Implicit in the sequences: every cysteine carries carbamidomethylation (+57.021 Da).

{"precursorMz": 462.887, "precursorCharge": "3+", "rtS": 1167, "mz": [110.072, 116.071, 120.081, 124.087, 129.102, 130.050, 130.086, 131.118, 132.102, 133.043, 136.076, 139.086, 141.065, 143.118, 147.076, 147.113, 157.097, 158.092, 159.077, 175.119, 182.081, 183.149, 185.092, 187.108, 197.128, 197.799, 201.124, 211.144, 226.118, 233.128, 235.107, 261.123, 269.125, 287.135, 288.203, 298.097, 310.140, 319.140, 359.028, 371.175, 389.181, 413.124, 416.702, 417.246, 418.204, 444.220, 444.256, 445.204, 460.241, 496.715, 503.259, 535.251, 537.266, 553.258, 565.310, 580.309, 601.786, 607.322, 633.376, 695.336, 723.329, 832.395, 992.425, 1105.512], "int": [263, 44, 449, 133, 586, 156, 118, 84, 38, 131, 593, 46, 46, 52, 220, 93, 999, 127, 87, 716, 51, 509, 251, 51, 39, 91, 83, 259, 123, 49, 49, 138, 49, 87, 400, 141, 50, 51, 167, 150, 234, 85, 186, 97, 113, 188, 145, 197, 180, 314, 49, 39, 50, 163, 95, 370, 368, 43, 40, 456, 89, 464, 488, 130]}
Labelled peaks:
| m/z | ion |
|---|---|
| 175.119 | y(1) |
| 288.203 | y(2) |
| 417.246 | y(3) |
| 580.309 | y(4) |
| 695.336 | y(5) |
| 832.395 | y(6) |
| 416.702 | y(6)++ |
| 992.425 | y(7) |
| 496.715 | y(7)++ |
| 1105.512 | y(8) |
| 553.258 | y(8)++ |
| 601.786 | y(9)++ |
| 185.092 | b(2) |
| 158.092 | y(1)-NH3 |
| 157.097 | a(2) |
| 183.149 | PL-CO internal |
| 211.144 | PL internal |
| 298.097 | CH internal |
| 371.175 | PLC internal |
| 413.124 | CHD internal |
| 110.072 | H immonium |
| 133.043 | C(cam) immonium |
| 136.076 | Y immonium |
What it could be: {"SPPLCHDYELR": "99%"}
Modified residues: only the fixed ones; Formula: C60H91N17O19S; Calculated monoisotopic mass: 1385.6398 Da; Explained intensity: 62%; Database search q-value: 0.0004; From protein: Mucin-5B (MUC5B, Q9HC84); Protein's organism: Homo sapiens

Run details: This sample is of Homo sapiens origin. Recorded for this sample: material: sputum. Protease for the digest: trypsin. Data acquired on Q Exactive HF.